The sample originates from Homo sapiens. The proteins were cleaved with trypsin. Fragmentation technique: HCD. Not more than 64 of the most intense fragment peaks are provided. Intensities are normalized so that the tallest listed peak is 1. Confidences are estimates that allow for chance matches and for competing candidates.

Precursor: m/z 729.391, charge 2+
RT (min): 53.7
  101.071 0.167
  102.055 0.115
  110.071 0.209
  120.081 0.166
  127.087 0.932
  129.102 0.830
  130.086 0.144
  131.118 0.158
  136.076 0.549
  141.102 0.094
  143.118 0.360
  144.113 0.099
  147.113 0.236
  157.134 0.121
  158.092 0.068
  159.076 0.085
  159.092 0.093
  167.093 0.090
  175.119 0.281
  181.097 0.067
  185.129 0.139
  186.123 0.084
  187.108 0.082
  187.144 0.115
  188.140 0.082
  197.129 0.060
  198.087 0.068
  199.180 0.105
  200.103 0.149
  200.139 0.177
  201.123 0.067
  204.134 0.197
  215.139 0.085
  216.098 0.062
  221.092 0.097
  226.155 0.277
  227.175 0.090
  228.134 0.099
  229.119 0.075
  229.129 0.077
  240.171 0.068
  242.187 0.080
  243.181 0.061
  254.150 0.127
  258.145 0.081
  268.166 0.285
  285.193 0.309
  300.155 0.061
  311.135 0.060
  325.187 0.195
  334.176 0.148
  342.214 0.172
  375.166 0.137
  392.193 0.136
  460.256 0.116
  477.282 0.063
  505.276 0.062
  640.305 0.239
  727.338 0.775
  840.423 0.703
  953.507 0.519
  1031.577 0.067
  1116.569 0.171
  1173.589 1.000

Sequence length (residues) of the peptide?
Its length is 13 residues.

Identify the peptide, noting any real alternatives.
(carb)-LKGYLISGSSYAR
Confidence: near certain, 99%
Also possible: none in contention

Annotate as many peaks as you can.
y1: 175.119
y6: 640.305
y7: 727.338
y8: 840.423
y9: 953.507
y10: 1116.569
y11: 1173.589
b2: 285.193
b3: 342.214
b4: 505.276
y1-NH3: 158.092
y2-NH3: 229.129
y3-NH3: 392.193
b2-NH3: 268.166
b3-NH3: 325.187
a1: 129.102
a4: 477.282
int. KG: 186.123
int. LI-CO: 199.180
int. IS: 201.123
int. GY: 221.092
int. LI: 227.175
int. ISG: 258.145
int. GYL: 334.176
Y immonium: 136.076

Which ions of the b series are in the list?
b2, b3 and b4.

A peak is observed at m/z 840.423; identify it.
The annotation at m/z 840.423 is y8, which stands for the last 8 residues (ISGSSYAR), charge 1+.

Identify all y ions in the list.
y1, y6, y7, y8, y9, y10 and y11.